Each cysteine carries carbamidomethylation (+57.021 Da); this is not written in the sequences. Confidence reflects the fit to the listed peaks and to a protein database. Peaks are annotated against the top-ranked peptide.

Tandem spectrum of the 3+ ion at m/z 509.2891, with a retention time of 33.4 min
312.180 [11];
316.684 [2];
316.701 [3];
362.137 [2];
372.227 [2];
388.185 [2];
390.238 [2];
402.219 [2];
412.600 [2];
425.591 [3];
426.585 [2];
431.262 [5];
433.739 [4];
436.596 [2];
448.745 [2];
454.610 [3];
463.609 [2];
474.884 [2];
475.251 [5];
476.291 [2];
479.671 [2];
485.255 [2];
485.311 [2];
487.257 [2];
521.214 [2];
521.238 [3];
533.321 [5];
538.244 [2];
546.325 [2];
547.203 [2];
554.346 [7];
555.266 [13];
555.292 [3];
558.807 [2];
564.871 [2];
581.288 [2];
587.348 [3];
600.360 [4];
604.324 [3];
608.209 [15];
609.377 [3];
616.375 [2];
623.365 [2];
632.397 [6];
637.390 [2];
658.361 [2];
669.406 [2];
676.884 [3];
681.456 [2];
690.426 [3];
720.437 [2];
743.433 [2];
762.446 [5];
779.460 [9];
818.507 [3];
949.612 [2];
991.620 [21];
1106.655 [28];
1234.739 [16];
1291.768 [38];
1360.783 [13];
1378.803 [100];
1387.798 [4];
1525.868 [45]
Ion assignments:
| m/z | ion |
|---|---|
| 316.701 | y5²⁺ |
| 390.238 | y6²⁺ |
| 402.219 | b4-H2O |
| 431.262 | y11³⁺ |
| 533.321 | y4 |
| 632.397 | y5 |
| 637.390 | y11-H2O²⁺ |
| 762.446 | y6-NH3 |
| 779.460 | y6 |
| 991.620 | y8 |
| 1106.655 | y9 |
| 1234.739 | y10 |
| 1291.768 | y11 |
| 1360.783 | y12-H2O |
| 1378.803 | y12 |
| 1525.868 | precursor |
Peptide call: FSGKDVIFVTTRR, probability 99%
Modifications: none | Elemental formula: C69H112N20O19 | Matched intensity: 66% | Bond coverage: 8 of 12 | Order taken from the database: V6-I7, T10-R13

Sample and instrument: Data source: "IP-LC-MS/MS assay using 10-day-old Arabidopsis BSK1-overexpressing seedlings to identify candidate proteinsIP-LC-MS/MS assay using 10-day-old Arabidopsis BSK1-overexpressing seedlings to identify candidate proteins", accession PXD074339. The sample derives from Arabidopsis thaliana. Recorded for this sample: material: seedlings; time: 10 days; extract: anti-GFP immunoprecipitation. Proteins were subjected to digestion with trypsin. How were the spectra acquired? On timsTOF Pro, using CID.